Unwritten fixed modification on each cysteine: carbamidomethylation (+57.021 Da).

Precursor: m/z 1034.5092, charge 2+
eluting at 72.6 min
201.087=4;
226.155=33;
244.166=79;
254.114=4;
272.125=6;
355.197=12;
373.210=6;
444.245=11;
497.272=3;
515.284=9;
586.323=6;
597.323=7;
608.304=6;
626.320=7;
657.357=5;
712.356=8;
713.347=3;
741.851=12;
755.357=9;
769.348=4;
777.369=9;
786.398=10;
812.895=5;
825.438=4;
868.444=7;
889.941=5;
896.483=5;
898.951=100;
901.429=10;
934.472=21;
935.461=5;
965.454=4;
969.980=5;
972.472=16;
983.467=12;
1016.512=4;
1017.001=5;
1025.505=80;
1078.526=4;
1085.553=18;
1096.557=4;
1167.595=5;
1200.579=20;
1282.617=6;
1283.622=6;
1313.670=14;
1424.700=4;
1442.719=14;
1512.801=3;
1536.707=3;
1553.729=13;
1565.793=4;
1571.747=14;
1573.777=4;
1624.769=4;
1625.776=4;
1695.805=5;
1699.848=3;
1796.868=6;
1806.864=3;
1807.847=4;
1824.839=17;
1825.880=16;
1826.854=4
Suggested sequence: EAAPKEELDLADEAAAAEPK
Reliability: very strong, 99%
Modified residues: none | Molecular formula: C88H142N22O35 | Calculated monoisotopic mass: 2067.0008 Da | Mass error: +1.5 ppm | Intensity explained: 92% | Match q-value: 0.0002 | Protein match: eEF-1B gamma (WBGene00099931, A0A2A6CSP6) | Neutral mass: 2067.004 Da
Annotated peaks:
mz,ion
244.166,y2
373.210,y3
444.245,y4
515.284,y5
586.323,y6
657.357,y7
786.398,y8
901.429,y9
972.472,y10
1085.553,y11
1200.579,y12
1313.670,y13
1442.719,y14
1571.747,y15
1699.848,y16
1796.868,y17
898.951,y17^2
934.472,y18^2
969.980,y19^2
201.087,b2
272.125,b3
497.272,b5
626.320,b6
755.357,b7
868.444,b8
983.467,b9
1096.557,b10
1167.595,b11
1282.617,b12
741.851,b14^2
1553.729,b15
777.369,b15^2
1624.769,b16
812.895,b16^2
1695.805,b17
1824.839,b18
226.155,y2-H2O
355.197,y3-H2O
1424.700,y14-H2O
713.347,y14-NH3^2
889.941,y17-H2O^2
254.114,b3-H2O
608.304,b6-H2O
965.454,b9-H2O
1078.526,b10-H2O
1536.707,b15-NH3
1806.864,b18-H2O
1807.847,b18-NH3
1025.505,prec-H2O^2
597.323,PKEEL internal
712.356,PKEELD internal
1283.622,b12 isotope
1625.776,b16 isotope

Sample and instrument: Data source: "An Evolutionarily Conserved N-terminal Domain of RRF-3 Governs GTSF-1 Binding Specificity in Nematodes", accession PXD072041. Species in the dataset: Caenorhabditis briggsae and Pristionchus pacificus. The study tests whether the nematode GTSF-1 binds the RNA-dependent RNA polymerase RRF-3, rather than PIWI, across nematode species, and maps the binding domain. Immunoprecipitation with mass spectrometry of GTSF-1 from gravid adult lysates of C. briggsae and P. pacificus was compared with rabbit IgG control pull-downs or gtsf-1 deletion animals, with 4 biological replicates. Digestion of the proteins employed trypsin. Spectra were acquired by HCD fragmentation; the instrument was Q Exactive Plus.